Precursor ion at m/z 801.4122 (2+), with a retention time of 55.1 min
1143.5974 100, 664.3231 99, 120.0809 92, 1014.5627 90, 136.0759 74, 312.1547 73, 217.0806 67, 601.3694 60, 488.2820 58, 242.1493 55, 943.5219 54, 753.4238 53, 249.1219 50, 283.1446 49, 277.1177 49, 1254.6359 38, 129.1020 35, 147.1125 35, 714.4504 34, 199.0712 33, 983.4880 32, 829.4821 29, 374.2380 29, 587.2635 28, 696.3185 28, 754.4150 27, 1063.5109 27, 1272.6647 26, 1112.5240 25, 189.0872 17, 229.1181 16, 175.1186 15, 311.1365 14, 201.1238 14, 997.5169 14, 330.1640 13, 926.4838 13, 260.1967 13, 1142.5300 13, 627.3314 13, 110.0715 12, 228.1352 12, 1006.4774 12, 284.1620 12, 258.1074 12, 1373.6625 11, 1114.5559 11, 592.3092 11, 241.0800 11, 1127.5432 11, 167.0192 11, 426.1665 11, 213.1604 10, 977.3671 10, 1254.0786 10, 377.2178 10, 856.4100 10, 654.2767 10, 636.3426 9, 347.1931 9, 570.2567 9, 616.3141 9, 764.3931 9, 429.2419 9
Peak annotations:
y1 +K: 147.1125
y2 +L: 260.1967
y3 +N: 374.2380
y4 +N: 488.2820
y5 +L: 601.3694
y6 +I: 714.4504
y7 +D: 829.4821
y8 +N: 943.5219
y9 +A: 1014.5627
y10 +E: 1143.5974
y11(2+) +Q: 636.3426
b2 +DT: 217.0806
b3 +L: 330.1640
b5 +QE: 587.2635
y1-H2O: 129.1020
y8-NH3: 926.4838
y9-NH3: 997.5169
y11-NH3: 1254.6359
y11-H2O(2+): 627.3314
b2-H2O: 199.0712
b3-H2O: 312.1547
a2: 189.0872
internal DI-CO: 201.1238
internal LN: 228.1352
internal DI: 229.1181
internal LQ: 242.1493
internal QE: 258.1074
Putative IDs:
- DTLQEANDILNNLK via the M+1 peak (fairly confident)
Modifications: none
Explained intensity: 52%
From protein: Laminin subunit gamma-1 (LAMC1, P11047)
Species: Homo sapiens
Precursor neutral mass: 1600.810 Da (M+1 peak)
Order not shown by the fragments: D1-T2

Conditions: Taxon: Homo sapiens. Proteolysis was carried out with trypsin. The fragmentation method was HCD.